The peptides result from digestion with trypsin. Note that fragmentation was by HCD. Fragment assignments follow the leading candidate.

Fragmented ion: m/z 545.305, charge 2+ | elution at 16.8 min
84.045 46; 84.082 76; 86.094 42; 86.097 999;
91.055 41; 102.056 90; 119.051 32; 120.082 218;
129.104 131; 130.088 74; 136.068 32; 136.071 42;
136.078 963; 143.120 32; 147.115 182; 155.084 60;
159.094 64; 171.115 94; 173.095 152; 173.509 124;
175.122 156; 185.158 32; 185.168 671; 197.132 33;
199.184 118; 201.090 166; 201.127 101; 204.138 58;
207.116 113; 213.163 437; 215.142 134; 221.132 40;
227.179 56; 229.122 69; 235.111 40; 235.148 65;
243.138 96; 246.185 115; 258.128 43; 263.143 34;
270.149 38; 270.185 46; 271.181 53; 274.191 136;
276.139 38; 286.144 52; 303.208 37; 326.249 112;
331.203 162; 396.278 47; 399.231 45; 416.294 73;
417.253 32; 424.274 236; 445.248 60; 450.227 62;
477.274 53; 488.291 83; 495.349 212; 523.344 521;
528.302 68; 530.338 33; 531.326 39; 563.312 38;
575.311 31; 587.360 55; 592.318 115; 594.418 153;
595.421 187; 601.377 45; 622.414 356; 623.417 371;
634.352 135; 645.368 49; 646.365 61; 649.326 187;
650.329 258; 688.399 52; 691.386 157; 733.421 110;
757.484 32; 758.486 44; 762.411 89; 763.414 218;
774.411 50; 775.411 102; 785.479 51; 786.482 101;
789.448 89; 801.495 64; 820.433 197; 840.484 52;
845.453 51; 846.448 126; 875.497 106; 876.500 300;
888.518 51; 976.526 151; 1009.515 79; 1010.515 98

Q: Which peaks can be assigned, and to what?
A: 147.12 is y1+ | 331.20 is y3+ | 445.25 is y4+ | 592.32 is y5+ | 691.39 is y6+ | 820.43 is y7+ | 976.53 is y9+ | 171.12 is b2+ | 270.19 is b3+ | 399.23 is b4+ | 645.37 is b6+ | 129.10 is y1-H2O+ | 130.09 is y1-NH3+ | 143.12 is a2+ | 286.14 is int(GVE) | 84.05 is immonium E-H2O | 84.08 is immonium K-NH3 | 86.10 is immonium L/I | 102.06 is immonium E | 120.08 is immonium F

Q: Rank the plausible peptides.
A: LGVEVFNPSK
Match confidence: 99%
Another precursor seems to contribute: LVLLGDSSVGK [z=2] - 204.14 is y2+ | 213.16 is b2+ | 303.21 is y3+ | 326.25 is b3+ | 477.27 is y5+ | 649.33 is y7+ | 762.41 is y8+ | 875.50 is y9+